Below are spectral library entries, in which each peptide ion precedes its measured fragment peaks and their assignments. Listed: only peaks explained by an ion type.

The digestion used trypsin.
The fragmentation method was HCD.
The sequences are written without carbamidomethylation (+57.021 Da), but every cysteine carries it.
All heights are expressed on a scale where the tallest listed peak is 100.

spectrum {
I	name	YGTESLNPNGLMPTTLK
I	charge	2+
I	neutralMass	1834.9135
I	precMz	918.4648
1. 147.113   7.6 y1
2. 221.091   9.3 b2
3. 269.125   6.2 internal PNG
4. 304.129   7.3 b3-H2O
5. 322.138   7.4 b3
6. 361.245   6.5 y3
7. 433.170   10.3 b4-H2O
8. 451.183   6.0 b4
9. 520.200   10.6 b5-H2O
10. 541.336   7.7 y5-H2O
11. 559.345   76.8 y5
12. 633.287   8.0 b6-H2O
13. 690.387   21.3 y6
14. 748.318   8.3 b7-NH3
15. 860.491   17.4 y8
16. 974.536   6.0 y9
17. 1071.586   100.0 y10
18. 1168.613   8.0 y11-NH3
19. 1185.631   30.3 y11
20. 1298.714   8.2 y12
21. 1385.753   9.1 y13
}
Probability: 99%

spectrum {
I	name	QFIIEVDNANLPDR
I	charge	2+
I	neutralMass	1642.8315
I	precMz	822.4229
1. 175.119   30.2 y1
2. 243.134   12.2 internal IE
3. 248.139   57.1 a2
4. 258.124   36.8 b2-H2O
5. 259.105   5.5 b2-NH3
6. 276.134   50.7 b2
7. 370.172   9.8 y3-NH3
8. 371.208   30.9 b3-H2O
9. 372.189   29.3 b3-NH3
10. 387.198   48.9 y3
11. 389.218   57.1 b3
12. 485.276   16.4 b4-NH3
13. 500.283   11.5 y4
14. 502.303   7.9 b4
15. 613.336   12.1 b5-H2O
16. 614.326   20.9 y5
17. 685.364   14.3 y6
18. 799.406   55.4 y7
19. 813.420   19.5 precursor-H2O 2+
20. 813.922   25.5 precursor-H2O 2+ M+1
21. 914.431   59.2 y8
22. 1013.499   75.2 y9
23. 1124.528   13.3 y10-H2O
24. 1142.542   100.0 y10
25. 1144.561   13.7 b10
26. 1255.625   92.8 y11
27. 1368.711   58.2 y12
}
Probability: 99%

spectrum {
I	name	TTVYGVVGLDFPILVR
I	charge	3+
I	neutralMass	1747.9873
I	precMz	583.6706
1. 143.118   6.2 internal GL-CO
2. 157.097   4.8 internal GV
3. 171.113   5.8 internal GL
4. 175.107   4.1 a2
5. 175.119   9.9 y1
6. 183.149   9.9 internal PI-CO
7. 185.092   8.4 b2-H2O
8. 203.103   5.6 b2
9. 211.144   7.0 internal PI
10. 221.092   4.7 internal YG
11. 263.138   4.2 internal VY
12. 274.187   4.6 y2
13. 284.160   11.7 b3-H2O
14. 286.140   7.6 internal GLD
15. 299.208   23.0 y5 2+
16. 320.161   10.3 internal VYG
17. 324.228   5.1 internal PIL
18. 385.209   6.1 internal VGLD
19. 387.271   17.1 y3
20. 419.230   5.4 internal VYGV
21. 500.356   16.3 y4
22. 504.245   6.0 b5-H2O
23. 522.254   3.3 b5
24. 580.384   5.0 y5-NH3
25. 597.408   100.0 y5
26. 603.314   9.5 b6-H2O
27. 621.324   8.3 b6
28. 744.477   36.4 y6
29. 759.404   4.2 b8-H2O
30. 859.503   30.5 y7
31. 972.587   3.2 y8
32. 1029.609   17.3 y9
33. 1128.672   4.0 y10
}
Probability: 99%